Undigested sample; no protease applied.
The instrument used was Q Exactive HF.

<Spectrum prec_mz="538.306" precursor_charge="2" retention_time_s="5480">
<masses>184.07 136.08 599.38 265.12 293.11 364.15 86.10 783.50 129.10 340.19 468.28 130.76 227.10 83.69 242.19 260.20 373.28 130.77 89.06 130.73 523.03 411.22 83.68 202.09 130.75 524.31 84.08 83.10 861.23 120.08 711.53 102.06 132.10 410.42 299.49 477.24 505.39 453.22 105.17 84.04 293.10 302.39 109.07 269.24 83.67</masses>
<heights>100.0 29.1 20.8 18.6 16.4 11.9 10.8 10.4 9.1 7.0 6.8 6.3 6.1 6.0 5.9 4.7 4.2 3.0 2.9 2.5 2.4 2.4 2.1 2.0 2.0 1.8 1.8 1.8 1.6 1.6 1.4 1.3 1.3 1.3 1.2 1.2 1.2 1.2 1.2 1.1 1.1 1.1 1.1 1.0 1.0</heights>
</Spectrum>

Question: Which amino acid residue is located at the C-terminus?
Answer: Leucine or isoleucine, L/I.

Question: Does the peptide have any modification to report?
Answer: The answer is no.

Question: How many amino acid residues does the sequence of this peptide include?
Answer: Residues: 9.

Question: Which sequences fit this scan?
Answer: YEALPELKL 0.99

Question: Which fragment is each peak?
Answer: 84.04 is immonium E-H2O | 84.08 is immonium K-NH3 | 86.10 is immonium L/I | 102.06 is immonium E | 132.10 is y1+ | 136.08 is immonium Y | 227.10 is int(PE) | 242.19 is y2-H2O+ | 260.20 is y2+ | 265.12 is a2+ | 293.11 is b2+ | 340.19 is int(LPE) | 364.15 is b3+ | 373.28 is y3+ | 411.22 is int(EALP) | 468.28 is int(PELK) | 477.24 is b4+ | 599.38 is y5+ | 783.50 is y7+

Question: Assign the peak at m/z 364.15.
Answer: m/z 364.15, ion b3+, the first 3 residues (YEA), charge 1+.

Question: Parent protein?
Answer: Glycogen phosphorylase, liver form (PYGL, P06737), residues 733 to 741.

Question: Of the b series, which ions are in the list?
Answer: b2, b3 and b4.

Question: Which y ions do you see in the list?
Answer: y1, y2, y3, y5 and y7.